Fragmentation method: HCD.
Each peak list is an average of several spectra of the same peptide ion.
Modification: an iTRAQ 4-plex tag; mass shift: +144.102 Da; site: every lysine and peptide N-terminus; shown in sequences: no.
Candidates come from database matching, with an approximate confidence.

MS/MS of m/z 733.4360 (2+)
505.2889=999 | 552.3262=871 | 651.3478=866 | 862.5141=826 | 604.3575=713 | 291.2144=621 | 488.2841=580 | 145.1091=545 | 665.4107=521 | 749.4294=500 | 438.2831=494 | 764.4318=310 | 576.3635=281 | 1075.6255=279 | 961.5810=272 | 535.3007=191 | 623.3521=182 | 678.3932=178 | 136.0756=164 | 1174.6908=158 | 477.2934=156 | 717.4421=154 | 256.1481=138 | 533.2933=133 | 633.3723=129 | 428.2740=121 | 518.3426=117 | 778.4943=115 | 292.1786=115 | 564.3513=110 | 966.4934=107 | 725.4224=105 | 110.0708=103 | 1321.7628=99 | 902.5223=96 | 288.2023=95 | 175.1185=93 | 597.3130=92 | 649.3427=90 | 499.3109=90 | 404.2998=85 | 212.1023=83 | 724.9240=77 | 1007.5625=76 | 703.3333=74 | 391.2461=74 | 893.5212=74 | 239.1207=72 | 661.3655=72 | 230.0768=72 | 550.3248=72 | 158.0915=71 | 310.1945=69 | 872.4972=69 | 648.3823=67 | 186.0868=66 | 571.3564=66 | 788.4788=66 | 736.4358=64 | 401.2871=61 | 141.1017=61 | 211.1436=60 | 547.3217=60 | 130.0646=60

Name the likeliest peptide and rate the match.
FVNVLANYLLR
Confidence in the match: firm
Could also be: n/a

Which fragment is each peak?
y1 175.1185 | y2 288.2023 | y3 401.2871 | y4 564.3513 | y5 678.3932 | y6 749.4294 | y7 862.5141 | y8 961.5810 | y9 1075.6255 | y10 1174.6908 | b1 292.1786 | b2 391.2461 | b3 505.2889 | b4 604.3575 | b5 717.4421 | b6 788.4788 | b7 902.5223 | y1-NH3 158.0915 | y4-NH3 547.3217 | y5-NH3 661.3655 | a3 477.2934 | a4 576.3635 | parent-NH3^2 724.9240 | imm(Y) 136.0756 | intact tag 145.1091 | parent-NH3^2 iso1 725.4224